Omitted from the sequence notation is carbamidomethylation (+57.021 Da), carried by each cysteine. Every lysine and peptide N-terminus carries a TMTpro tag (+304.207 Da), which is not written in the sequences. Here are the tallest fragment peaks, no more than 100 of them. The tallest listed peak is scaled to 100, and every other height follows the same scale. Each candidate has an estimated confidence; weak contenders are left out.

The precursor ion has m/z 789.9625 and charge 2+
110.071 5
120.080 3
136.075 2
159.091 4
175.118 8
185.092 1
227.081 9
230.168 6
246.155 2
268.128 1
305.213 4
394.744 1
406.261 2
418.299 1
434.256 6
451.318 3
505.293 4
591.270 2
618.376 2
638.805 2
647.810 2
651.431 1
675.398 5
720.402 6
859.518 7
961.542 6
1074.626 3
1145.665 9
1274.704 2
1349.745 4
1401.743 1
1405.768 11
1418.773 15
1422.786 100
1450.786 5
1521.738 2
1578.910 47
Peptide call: EALGLAPSTLFR
How sure: 99%
PTMs: only the fixed ones; Chemical formula: C66[13C]7H120N16[15N]2O20; Bonds covered: 6 of 11; Order not fixed by the main ion series: L5-A6, P7-F11
Peaks accounted for: [(120.080, "immonium F"), (175.118, "y1"), (305.213, "tag ion"), (406.261, "a1"), (434.256, "b1"), (505.293, "b2"), (618.376, "b3"), (675.398, "b4"), (720.402, "y6"), (859.518, "b6"), (961.542, "y9"), (1074.626, "y10"), (1145.665, "y11"), (1578.910, "p")]

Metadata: The digest was prepared with trypsin. Data acquired on Orbitrap Exploris 480. These are deconvoluted peaks, so an ion of higher charge, the precursor included, can appear at its 1+ m/z.